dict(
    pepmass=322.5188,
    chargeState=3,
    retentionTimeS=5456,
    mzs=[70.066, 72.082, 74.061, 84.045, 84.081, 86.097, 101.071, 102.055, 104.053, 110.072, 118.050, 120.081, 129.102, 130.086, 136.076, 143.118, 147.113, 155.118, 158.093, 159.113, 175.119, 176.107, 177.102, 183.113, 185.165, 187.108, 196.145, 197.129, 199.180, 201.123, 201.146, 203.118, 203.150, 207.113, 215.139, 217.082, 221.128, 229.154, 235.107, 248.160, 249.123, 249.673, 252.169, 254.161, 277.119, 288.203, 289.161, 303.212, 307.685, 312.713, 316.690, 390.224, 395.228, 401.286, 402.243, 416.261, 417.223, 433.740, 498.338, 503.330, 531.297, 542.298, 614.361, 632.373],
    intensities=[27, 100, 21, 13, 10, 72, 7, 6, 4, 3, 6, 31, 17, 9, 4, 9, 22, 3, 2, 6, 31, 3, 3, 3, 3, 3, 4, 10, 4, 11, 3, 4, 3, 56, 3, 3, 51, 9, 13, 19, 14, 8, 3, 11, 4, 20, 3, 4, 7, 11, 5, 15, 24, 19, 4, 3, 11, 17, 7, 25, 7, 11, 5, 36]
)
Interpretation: VSFESIKR
Chance of being right: 99%
Modifications: none
Molecular formula: C43H72N12O13
Cleavages seen: 6 of 7
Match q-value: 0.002
Termini: one end was not made by the enzyme
Residues the ladder does not order: S5-I6
Identified fragments: 175.119 -> y1 | 303.212 -> y2 | 503.330 -> y4 | 252.169 -> y4++ | 632.373 -> y5 | 316.690 -> y5++ | 390.224 -> y6++ | 433.740 -> y7++ | 187.108 -> b2 | 158.093 -> y1-NH3 | 614.361 -> y5-H2O | 307.685 -> y5-H2O++ | 159.113 -> a2 | 183.113 -> int(SI-H2O) | 201.123 -> int(SI) | 207.113 -> int(SF-CO) | 217.082 -> int(ES) | 235.107 -> int(SF) | 249.123 -> int(FE-CO) | 277.119 -> int(FE) | 72.082 -> imm V | 84.045 -> imm E-H2O | 84.081 -> imm K-NH3 | 86.097 -> imm L/I | 102.055 -> imm E | 120.081 -> imm F

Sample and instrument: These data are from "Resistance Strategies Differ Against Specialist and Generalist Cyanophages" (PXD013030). The protease used was trypsin. The peptide ions were fragmented by HCD; the mass spectrometer was Q Exactive.